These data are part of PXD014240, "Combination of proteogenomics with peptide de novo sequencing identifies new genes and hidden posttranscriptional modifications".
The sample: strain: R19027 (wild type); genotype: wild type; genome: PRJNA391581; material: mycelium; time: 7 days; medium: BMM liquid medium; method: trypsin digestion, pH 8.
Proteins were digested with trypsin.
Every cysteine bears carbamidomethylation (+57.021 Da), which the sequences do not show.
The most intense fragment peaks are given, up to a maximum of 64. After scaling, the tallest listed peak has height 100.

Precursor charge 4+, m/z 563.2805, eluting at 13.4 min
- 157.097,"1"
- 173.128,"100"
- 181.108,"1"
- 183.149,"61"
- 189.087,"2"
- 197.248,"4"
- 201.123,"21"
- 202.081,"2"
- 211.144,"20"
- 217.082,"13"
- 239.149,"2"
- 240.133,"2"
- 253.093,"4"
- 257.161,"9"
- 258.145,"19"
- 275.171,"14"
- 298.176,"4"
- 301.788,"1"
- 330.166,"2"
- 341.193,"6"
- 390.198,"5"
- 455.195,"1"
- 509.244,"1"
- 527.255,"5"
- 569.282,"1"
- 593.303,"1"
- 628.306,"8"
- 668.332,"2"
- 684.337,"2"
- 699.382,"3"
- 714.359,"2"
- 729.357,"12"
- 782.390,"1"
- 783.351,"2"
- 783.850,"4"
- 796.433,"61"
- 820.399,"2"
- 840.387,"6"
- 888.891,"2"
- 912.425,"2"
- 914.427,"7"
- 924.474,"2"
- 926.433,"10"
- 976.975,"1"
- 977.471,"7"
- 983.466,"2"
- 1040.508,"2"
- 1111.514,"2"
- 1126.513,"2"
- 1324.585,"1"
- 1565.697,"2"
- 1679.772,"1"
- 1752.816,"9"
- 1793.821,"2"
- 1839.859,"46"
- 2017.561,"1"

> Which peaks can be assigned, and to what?
y(2) +QK: 275.171
y(3) +D: 390.198
y(4) +H: 527.255
y(5) +T: 628.306
y(6) +T: 729.357
y(8) +GQ: 914.427
y(10) +PD: 1126.513
y(16): 1752.816
y(17) +S: 1839.859
y(18)++ +L: 976.975
b(2) +TV: 201.123
b(3) +P: 298.176
y(2)-H2O: 257.161
y(2)-NH3: 258.145
y(4)-H2O: 509.244
y(7)-NH3: 840.387
a(2): 173.128
int PL-CO: 183.149
int SN: 202.081
int PL: 211.144
int HD: 253.093

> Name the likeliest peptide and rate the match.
{"TVPLSNSARPTPDGQTTHDQK": "90%"}

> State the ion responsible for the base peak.
Identity of m/z 173.128: a(2) - the first 2 residues (TV), charge 1+, minus CO.